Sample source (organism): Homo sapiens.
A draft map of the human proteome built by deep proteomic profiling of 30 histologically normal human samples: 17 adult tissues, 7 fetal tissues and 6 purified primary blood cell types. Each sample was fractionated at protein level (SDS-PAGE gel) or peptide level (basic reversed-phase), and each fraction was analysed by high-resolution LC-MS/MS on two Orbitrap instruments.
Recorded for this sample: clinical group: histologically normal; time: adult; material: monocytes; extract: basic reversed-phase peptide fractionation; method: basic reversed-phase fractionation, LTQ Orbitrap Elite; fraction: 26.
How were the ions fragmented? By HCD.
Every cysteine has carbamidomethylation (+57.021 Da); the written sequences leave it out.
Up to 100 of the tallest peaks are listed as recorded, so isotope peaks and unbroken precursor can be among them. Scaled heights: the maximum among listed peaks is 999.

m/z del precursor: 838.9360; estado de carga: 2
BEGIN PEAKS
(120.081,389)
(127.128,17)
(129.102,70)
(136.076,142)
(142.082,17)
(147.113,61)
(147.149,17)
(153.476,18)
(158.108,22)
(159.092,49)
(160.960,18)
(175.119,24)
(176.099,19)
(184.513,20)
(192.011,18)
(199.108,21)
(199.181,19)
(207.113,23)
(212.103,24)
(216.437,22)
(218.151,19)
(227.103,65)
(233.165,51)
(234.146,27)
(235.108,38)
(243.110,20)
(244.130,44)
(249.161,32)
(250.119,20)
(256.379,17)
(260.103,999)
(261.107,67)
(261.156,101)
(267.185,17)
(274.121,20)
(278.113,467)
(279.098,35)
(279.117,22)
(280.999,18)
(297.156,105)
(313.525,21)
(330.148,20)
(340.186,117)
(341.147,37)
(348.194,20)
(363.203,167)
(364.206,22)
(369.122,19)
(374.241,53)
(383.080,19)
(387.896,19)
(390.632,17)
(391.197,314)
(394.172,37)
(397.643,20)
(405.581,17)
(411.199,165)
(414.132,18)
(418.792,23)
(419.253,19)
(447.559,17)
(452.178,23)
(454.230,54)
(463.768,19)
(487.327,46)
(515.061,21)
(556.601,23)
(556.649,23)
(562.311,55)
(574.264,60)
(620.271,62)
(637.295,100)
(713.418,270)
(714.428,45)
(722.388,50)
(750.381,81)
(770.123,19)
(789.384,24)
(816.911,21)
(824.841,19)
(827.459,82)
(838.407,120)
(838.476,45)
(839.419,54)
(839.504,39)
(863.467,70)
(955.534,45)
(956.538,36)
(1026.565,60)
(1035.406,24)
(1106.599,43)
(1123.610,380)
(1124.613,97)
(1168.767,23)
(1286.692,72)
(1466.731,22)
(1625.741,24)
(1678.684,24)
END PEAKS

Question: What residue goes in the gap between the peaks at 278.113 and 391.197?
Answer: A difference of 113.084 is observed; it matches leucine or isoleucine (L/I), residue mass 113.084.

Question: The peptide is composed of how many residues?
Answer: 14 residues.

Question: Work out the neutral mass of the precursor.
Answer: Subtract 1.00728 from the m/z and multiply the result by 2: 1675.857 Da.

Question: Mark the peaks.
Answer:
- 120.081: immonium F
- 129.102: y1-18
- 136.076: immonium Y
- 147.113: y1
- 199.108: internal PE-28
- 212.103: internal NP
- 227.103: internal PE
- 243.110: internal QN
- 244.130: y2-17
- 250.119: a2
- 260.103: b2-18
- 261.107: b2-18 isotope
- 261.156: y2
- 278.113: b2
- 279.117: b2 isotope
- 297.156: internal PAQ
- 340.186: internal PEL
- 341.147: internal NPE
- 363.203: a3
- 364.206: a3 isotope
- 374.241: y3
- 391.197: b3
- 411.199: internal PAQN
- 454.230: internal NPEL
- 487.327: y4
- 562.311: y10(2+)
- 637.295: internal PAQNPE
- 713.418: y6
- 827.459: y7
- 955.534: y8
- 956.538: y8 isotope
- 1026.565: y9
- 1106.599: y10-17
- 1123.610: y10
- 1124.613: y10 isotope
- 1286.692: y11

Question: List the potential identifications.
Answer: [Carbamyl]-SFIYPAQNPELLNK - 0.99

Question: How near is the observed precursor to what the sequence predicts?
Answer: theoretical_mz=838.9358; error=+0.3 ppm.